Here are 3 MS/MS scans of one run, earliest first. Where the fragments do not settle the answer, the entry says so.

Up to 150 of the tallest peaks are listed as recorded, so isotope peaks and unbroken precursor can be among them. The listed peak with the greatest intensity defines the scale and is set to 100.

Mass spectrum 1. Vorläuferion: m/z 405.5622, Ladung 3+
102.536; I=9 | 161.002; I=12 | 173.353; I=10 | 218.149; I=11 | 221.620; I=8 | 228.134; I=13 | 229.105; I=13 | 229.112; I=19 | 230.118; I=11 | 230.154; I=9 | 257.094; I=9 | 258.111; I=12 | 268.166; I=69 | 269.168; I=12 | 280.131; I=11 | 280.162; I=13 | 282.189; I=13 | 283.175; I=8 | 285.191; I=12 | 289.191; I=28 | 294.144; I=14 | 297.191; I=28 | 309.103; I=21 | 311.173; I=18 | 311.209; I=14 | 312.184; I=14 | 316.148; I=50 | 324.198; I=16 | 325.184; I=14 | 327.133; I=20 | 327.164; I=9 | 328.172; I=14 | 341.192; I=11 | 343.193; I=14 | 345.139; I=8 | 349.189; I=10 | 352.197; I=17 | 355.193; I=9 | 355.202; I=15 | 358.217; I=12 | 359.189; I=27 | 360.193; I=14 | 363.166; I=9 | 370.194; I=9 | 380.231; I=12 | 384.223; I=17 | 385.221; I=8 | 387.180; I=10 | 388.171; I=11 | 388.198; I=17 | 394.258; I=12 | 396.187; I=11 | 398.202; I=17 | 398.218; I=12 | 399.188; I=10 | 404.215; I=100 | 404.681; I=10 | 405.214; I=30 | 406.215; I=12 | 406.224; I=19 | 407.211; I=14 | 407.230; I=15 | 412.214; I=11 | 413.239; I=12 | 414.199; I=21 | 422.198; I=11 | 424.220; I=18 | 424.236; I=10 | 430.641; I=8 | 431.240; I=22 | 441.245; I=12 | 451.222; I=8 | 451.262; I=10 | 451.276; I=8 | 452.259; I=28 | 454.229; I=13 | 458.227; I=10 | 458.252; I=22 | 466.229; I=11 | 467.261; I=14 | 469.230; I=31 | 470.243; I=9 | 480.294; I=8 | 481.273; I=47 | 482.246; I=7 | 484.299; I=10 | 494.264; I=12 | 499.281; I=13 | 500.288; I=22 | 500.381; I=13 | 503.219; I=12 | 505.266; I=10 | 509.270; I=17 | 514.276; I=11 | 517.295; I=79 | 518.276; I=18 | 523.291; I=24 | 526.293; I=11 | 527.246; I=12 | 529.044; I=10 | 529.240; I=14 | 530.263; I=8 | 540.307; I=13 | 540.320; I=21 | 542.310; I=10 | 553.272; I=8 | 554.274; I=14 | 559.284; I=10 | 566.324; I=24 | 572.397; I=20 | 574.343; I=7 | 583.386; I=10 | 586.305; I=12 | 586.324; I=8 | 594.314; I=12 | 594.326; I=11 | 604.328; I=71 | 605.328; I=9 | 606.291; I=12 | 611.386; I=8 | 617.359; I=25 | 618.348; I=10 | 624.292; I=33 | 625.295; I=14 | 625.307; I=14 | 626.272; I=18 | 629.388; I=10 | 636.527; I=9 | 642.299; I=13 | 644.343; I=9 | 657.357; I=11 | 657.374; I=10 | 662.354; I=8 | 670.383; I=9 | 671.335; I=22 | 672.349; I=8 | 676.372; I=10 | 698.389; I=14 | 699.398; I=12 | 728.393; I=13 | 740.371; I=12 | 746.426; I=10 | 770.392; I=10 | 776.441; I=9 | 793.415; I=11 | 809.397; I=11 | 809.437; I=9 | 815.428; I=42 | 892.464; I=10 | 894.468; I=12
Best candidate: (cam)-VKPSAASIDAAK (tentative, 55%); or VK(cam)PSAASIDAAK (doubtful, 5%)
Localization is not certain.
Ions assigned for the leading candidate: y(2) at 218.149, y(3) at 289.191, y(5) at 517.295, y(6) at 604.328, b(2) at 285.191, b(5) at 540.320, b(7) at 698.389, y(4)-NH3 at 387.180, y(5)-H2O at 499.281, y(6)-H2O at 586.324, y(7)-H2O at 657.357, y(8)-H2O at 728.393, y(9)-H2O at 815.428, b(2)-NH3 at 268.166, b(4)-H2O at 451.262, b(5)-NH3 at 523.291, b(6)-NH3 at 594.326, a(7) at 670.383, int SID at 316.148, int PSAA at 327.164, int KPSA at 384.223, int PSAAS at 414.199, b(2)-NH3 isotope at 269.168, y(6) isotope at 605.328, b(7) isotope at 699.398

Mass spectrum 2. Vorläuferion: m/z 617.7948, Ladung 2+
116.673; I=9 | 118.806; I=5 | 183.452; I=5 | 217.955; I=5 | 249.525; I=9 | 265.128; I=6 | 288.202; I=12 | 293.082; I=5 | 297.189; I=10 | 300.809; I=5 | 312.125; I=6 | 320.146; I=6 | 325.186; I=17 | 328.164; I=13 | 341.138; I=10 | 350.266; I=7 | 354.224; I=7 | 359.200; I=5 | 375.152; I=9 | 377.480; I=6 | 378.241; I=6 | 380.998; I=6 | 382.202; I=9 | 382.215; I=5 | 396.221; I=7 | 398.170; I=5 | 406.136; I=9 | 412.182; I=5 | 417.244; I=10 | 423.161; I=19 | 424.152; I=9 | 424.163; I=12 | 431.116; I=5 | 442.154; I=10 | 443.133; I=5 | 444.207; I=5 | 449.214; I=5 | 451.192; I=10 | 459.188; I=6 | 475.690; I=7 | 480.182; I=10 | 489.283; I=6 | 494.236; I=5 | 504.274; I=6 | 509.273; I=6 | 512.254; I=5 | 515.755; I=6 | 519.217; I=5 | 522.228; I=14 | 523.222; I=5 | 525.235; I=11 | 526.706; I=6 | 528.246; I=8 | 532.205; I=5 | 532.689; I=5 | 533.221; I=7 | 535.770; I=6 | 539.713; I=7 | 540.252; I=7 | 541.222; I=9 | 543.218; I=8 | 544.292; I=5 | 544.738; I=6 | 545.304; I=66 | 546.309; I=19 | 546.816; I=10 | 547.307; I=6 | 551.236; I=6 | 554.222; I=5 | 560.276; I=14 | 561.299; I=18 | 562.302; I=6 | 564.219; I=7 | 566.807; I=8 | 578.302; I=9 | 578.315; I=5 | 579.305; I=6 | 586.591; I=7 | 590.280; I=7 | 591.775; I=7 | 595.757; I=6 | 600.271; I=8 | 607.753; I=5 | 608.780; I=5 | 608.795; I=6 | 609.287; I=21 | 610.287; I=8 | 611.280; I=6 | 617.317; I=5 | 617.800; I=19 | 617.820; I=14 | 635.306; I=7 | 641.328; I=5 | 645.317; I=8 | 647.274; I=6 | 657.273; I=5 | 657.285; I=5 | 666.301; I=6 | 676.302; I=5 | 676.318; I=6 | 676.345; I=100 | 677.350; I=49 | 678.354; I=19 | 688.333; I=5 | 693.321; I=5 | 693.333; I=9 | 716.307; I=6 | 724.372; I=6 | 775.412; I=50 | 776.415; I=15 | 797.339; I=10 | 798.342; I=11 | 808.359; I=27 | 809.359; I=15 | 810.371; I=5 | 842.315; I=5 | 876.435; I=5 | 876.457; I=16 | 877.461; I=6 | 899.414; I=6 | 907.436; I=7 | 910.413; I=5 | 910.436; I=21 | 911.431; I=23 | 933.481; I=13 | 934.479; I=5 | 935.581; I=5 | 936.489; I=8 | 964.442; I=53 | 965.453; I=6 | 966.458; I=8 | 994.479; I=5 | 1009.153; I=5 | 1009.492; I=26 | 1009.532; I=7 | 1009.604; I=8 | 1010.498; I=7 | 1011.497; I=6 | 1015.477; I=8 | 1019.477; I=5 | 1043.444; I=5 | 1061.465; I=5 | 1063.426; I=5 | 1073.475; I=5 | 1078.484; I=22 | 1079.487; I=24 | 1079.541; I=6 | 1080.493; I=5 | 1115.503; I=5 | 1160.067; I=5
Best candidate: (cam)-VNGVDDAANFR (fairly confident, 90%)
Modified residues: carbamidomethylation on the N-terminus | Error: +1.0 ppm | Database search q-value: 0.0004 | Protein match: Unconventional myosin-Ib (MYO1B, O43795)
Ions assigned: y(5) at 578.302, y(6) at 693.333, y(7) at 808.359, y(8) at 907.436, y(9) at 964.442, y(10) at 1078.484, b(3) at 328.164, b(6) at 657.285, y(6)-NH3 at 676.318, y(10)-NH3 at 1061.465, b(5)-NH3 at 525.235, b(10)-NH3 at 1043.444, precursor-H2O^2 at 608.795, precursor-NH3^2 at 609.287, y(5) isotope at 579.305, y(7) isotope at 809.359, y(9) isotope at 965.453, y(10) isotope at 1079.487, y(10) 2nd isotope at 1080.493

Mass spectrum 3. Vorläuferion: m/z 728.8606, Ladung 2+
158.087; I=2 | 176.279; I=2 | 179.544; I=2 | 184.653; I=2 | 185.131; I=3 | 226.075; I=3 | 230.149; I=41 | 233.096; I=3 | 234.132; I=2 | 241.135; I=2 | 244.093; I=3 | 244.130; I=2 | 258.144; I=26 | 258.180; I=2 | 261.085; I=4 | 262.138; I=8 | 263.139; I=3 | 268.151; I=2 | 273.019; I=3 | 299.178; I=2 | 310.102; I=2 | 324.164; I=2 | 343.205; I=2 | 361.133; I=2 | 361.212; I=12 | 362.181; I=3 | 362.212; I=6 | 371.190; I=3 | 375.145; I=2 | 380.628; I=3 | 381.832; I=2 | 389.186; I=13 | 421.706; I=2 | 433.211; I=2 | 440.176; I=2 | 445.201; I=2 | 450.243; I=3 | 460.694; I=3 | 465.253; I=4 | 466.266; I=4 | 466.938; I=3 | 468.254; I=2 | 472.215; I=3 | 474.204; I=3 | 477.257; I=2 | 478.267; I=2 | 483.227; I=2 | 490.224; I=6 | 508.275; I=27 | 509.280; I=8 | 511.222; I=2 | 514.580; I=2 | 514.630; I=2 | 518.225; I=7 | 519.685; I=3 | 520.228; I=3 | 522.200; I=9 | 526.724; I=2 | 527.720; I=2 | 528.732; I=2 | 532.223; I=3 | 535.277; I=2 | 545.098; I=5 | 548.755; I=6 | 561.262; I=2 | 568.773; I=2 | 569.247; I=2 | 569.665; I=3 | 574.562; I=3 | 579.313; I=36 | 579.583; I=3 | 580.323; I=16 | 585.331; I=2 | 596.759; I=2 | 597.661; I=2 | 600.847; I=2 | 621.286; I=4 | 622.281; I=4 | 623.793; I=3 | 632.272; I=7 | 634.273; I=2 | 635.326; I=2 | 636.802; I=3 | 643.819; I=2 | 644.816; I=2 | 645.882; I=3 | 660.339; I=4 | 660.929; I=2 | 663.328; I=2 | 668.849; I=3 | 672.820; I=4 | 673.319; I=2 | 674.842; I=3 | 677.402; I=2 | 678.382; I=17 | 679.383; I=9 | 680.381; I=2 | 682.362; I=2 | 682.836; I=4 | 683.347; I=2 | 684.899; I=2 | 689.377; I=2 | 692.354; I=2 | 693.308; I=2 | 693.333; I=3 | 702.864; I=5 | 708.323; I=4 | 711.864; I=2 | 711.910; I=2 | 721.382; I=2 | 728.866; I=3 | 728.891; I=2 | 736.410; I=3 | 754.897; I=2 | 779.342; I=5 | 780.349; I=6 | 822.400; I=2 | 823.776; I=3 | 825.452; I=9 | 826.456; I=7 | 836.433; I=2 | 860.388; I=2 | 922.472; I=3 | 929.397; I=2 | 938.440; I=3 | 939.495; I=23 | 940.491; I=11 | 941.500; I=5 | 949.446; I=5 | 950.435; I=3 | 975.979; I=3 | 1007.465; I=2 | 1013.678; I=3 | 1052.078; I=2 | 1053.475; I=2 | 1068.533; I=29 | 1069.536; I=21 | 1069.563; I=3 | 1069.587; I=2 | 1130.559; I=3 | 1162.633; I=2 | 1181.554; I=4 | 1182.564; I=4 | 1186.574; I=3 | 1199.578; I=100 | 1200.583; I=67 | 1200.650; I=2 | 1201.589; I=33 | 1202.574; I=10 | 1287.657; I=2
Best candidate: (cam)-TVMENFVAFVDK (leaning, 65%)
Ions assigned: y(2) at 262.138, y(3) at 361.212, y(4) at 508.275, y(5) at 579.313, y(6) at 678.382, y(7) at 825.452, y(8) at 939.495, y(9) at 1068.533, y(10) at 1199.578, b(2) at 258.144, b(3) at 389.186, b(4) at 518.225, b(5) at 632.272, b(6) at 779.342, b(8) at 949.446, y(2)-H2O at 244.130, y(8)-NH3 at 922.472, y(10)-H2O at 1181.554, b(7)-H2O at 860.388, a(2) at 230.149, precursor^2 at 728.866, int EN at 244.093, int AFVD at 433.211, int FVAF at 465.253, int VMEN at 474.204, int MENF at 522.200, y(2) isotope at 263.139, y(3) isotope at 362.212, y(4) isotope at 509.280, y(6) isotope at 679.383, y(6) 2nd isotope at 680.381, y(7) isotope at 826.456, y(8) isotope at 940.491, y(8) 2nd isotope at 941.500, y(9) isotope at 1069.536, y(10)-H2O isotope at 1182.564, y(10) isotope at 1200.583, y(10) 2nd isotope at 1201.589

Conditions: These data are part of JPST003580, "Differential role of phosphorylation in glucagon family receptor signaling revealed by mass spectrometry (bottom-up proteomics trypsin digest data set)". The sample is from Homo sapiens. The study asks which C-terminal tail residues of glucagon-family class B1 GPCRs (GCGR, GIPR, GLP-1R) become phosphorylated after agonist stimulation. In this bottom-up dataset, HEK293-derived cells transiently expressing FLAG-tagged GCGR or GIPR were stimulated for 10 min with 1 µM native peptide agonist or DMSO vehicle. In a further GCGR experiment, cells were treated with a biotinylated agonist or antagonist and the receptor was enriched on streptavidin. Receptors were immunoprecipitated or enriched and digested with trypsin for phosphopeptide quantification. Recorded for this sample: strain: FreeStyle 293-F; material: cells; treatment: vehicle (DMSO); time: 10 min. The digest was prepared with trypsin.